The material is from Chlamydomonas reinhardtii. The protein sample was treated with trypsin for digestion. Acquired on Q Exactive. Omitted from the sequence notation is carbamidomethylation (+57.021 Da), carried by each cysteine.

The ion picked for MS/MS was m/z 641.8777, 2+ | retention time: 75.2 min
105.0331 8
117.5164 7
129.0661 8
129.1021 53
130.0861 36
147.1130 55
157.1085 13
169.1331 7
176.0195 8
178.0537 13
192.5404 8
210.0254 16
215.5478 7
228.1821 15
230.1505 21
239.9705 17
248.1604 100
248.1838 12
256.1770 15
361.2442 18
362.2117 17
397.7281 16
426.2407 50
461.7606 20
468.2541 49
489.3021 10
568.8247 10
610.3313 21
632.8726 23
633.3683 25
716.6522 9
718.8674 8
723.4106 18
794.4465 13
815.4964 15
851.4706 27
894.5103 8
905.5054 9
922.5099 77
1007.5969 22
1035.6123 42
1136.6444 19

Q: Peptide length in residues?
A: The peptide is 13 residues long.

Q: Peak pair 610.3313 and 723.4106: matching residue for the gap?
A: The match is leucine or isoleucine (L/I): gap 113.0793, residue mass 113.0841.

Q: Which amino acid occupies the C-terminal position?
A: K (lysine).

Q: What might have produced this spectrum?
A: RVPDAALAGALTK [99%]

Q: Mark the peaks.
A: 248.1604 = y2 | 922.5099 = b10 | 147.1130 = y1 | 129.1021 = y1-H2O | 426.2407 = b9++ | 468.2541 = b4 | 130.0861 = y1-NH3 | 851.4706 = b9 | 633.3683 = precursor-NH3++ | 632.8726 = precursor-H2O++ | 610.3313 = b6 | 230.1505 = y2-H2O | 461.7606 = b10++ | 1136.6444 = b12 | 361.2442 = y3 | 723.4106 = b7 | 362.2117 = b7++ | 397.7281 = b8++ | 815.4964 = y9 | 256.1770 = b2 | 228.1821 = a2 | 794.4465 = b8 | 568.8247 = b12++ | 489.3021 = y5 | 129.0661 = int. AG | 894.5103 = a10

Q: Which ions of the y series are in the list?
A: y1, y2, y3, y5 and y9.

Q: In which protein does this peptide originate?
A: Uncharacterized protein (CHLRE_09g415550v5, A8J4Z4), residues 223 to 235.